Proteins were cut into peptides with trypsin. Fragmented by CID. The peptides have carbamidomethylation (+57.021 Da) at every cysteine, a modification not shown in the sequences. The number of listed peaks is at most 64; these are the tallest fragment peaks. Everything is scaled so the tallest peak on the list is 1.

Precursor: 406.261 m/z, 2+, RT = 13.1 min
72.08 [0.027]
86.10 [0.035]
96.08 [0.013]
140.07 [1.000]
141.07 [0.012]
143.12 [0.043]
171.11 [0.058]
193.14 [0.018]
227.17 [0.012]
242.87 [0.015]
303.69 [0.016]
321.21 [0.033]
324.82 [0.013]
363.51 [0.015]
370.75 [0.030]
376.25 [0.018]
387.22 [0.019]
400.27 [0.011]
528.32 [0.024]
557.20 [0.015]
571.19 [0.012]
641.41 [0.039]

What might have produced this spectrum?
AVIQRPK (confidence 98%)

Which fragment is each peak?
171.11	b(2)
143.12	a(2)
641.41	y(5)
86.10	L/I immonium
321.21	y(5)^2+
370.75	y(6)^2+
72.08	V immonium
528.32	y(4)
400.27	y(3)

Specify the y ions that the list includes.
y3, y4, y5 and y6.

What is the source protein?
Phosphonate ABC transporter ATP-binding protein (phnC2, I3R6I6), residues 159 to 165.

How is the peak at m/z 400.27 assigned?
m/z 400.27 is y(3): the last 3 residues (RPK), charge 1+.

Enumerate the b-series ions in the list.
b2.